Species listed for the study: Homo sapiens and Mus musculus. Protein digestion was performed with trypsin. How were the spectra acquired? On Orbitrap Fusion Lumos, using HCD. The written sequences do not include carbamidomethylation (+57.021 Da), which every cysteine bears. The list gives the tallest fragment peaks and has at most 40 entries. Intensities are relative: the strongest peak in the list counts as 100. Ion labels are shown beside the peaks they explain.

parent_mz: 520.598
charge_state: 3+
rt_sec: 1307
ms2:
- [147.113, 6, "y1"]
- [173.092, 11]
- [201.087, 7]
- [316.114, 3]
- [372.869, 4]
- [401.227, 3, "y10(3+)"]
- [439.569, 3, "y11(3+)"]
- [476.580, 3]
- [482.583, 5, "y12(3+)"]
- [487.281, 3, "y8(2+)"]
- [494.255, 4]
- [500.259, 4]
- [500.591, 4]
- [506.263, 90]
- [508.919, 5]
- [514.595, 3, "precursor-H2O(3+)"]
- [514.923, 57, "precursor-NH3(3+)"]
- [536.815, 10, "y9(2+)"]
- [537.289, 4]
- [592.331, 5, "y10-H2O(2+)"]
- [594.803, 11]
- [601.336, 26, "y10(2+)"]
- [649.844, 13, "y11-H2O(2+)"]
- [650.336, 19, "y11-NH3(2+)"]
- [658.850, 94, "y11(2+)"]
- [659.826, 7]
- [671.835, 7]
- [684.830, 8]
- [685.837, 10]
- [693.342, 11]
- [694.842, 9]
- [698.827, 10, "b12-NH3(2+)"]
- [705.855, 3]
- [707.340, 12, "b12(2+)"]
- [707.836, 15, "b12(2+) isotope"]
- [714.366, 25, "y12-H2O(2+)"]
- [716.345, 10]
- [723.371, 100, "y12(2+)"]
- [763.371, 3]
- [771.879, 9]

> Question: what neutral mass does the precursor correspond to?
(m/z − 1.00728) × 3 = 1558.772 Da.

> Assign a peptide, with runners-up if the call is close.
[Carbamyl]-AEDEVQRERVSAK
Posterior probability: 85%